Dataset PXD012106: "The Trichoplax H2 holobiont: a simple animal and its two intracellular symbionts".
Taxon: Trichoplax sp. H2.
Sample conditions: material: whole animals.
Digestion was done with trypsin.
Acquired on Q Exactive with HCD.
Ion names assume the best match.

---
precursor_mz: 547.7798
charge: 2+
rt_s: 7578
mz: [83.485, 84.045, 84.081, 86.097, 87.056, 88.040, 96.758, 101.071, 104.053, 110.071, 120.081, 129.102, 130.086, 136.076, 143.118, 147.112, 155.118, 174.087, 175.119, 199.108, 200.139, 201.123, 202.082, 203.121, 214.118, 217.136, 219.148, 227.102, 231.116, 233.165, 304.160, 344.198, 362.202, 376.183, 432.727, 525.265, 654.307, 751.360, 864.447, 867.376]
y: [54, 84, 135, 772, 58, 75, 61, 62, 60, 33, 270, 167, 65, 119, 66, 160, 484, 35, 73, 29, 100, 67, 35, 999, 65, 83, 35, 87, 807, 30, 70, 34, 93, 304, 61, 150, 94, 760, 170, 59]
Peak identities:
y1 +K: 147.112
y4 +GGT: 362.202
y5 +Y: 525.265
y6 +E: 654.307
y7 +P: 751.360
y7++: 376.183
y8 +L: 864.447
y8++: 432.727
b2 +VM: 231.116
b3 +L: 344.198
y1-H2O: 129.102
y1-NH3: 130.086
a2: 203.121
int PE-CO: 199.108
int PE: 227.102
E-H2O immonium: 84.045
K-NH3 immonium: 84.081
L/I immonium: 86.097
M immonium: 104.053
Y immonium: 136.076
Peptide matches:
1) VMLPEYGGTK | 0.99
Elemental formula: C49H79N11O15S | Calculated mass: 1093.5478 Da | Explained intensity: 74% | Cleavages seen: 6 of 9 | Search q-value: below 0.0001 | Neutral mass: 1093.545 Da | Stretches of unproven order: V1-M2, G7-T9